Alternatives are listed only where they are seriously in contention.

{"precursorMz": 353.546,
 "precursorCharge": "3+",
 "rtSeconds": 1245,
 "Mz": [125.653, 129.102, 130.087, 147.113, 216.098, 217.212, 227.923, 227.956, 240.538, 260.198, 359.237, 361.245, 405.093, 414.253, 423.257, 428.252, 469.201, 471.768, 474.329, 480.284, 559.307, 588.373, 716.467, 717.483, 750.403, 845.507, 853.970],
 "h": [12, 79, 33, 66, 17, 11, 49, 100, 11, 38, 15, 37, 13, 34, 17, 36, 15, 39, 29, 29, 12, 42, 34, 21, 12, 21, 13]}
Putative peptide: VNEKNLTLK
ID confidence: confident
Modifications: none; Elemental formula: C46H83N13O15; Calculated monoisotopic mass: 1057.6132 Da; Explained intensity: 60%; Cleavages seen: 8 of 8; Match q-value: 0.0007; Taxon: Mus musculus; Observed mass: 1057.616 Da
Assigned peaks:
129.102 y(1)-H2O
130.087 y(1)-NH3
147.113 y(1)
260.198 y(2)
361.245 y(3)
414.253 y(7)-H2O++
423.257 y(7)++
471.768 y(8)-NH3++
474.329 y(4)
480.284 y(8)++
588.373 y(5)
716.467 y(6)
845.507 y(7)

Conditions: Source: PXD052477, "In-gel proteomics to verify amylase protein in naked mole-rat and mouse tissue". Species in the dataset: Mus musculus and Heterocephalus glaber. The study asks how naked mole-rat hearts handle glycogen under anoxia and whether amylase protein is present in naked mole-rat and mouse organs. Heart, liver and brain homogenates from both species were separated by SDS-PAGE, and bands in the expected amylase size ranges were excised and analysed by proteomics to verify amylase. The sample: extract: in-gel tryptic digest. Enzymatic digestion was performed using trypsin. MS instrument: Orbitrap Exploris 480 | fragmentation: HCD.